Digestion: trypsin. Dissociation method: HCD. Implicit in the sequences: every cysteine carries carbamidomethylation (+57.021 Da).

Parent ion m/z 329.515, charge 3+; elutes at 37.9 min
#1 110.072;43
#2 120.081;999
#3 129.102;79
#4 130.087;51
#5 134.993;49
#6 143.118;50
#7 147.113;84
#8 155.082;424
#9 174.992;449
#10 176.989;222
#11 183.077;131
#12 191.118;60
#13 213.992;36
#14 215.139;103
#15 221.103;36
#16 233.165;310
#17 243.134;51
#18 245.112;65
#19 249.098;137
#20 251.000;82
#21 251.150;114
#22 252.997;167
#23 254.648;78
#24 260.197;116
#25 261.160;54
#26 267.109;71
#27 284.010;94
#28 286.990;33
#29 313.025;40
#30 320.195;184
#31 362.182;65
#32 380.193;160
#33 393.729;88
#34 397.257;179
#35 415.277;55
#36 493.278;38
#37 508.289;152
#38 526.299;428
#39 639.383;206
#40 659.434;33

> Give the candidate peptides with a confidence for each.
EAFLEHLK
Confidence: firm

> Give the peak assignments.
110.07 immonium H, 120.08 immonium F, 129.10 y1-H2O, 130.09 y1-NH3, 147.11 y1, 183.08 b2-H2O, 215.14 int(LE-CO), 233.17 int(FL-CO), 243.13 int(LE), 249.10 int(EH-H2O), 251.15 int(HL), 254.65 y4-H2O++, 260.20 y2, 261.16 int(FL), 267.11 int(EH), 320.20 y5++, 362.18 int(LEH-H2O), 380.19 int(LEH), 393.73 y6++, 397.26 y3, 493.28 int(LEHL), 508.29 y4-H2O, 526.30 y4, 639.38 y5